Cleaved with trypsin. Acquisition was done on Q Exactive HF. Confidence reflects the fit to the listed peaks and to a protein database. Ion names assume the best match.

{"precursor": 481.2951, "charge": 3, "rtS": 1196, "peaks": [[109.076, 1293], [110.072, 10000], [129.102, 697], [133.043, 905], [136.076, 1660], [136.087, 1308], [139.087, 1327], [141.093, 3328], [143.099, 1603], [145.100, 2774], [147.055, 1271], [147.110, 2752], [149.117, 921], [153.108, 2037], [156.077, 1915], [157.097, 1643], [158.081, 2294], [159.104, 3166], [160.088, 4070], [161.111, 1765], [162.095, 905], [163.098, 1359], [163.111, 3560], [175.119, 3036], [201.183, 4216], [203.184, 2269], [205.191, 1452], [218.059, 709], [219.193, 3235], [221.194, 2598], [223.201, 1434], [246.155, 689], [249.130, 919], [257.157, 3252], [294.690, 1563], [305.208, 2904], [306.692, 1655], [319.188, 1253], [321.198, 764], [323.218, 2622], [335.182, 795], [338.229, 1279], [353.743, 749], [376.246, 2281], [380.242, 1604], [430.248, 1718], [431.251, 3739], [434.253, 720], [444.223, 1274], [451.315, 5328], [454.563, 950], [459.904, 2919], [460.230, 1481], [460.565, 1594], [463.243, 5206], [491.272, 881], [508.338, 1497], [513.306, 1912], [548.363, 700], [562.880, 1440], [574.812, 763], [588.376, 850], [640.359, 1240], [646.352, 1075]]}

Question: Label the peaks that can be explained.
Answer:
- 451.32: y1 +K(+304.21)
- 588.38: y2 +H
- 294.69: y2^2+
- 376.25: b1 +(+304.21)-A
- 513.31: b2 +H
- 257.16: b2^2+
- 306.69: b3^2+ +V
- 110.07: immonium H

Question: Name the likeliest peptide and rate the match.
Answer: (+304.21)-AHVLEHK(+304.21), 0.85

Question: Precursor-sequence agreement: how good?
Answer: By calculation the m/z is 481.2960, which means an error of -1.9 ppm.

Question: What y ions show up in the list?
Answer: y1 and y2.

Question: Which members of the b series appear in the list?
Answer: b1, b2 and b3.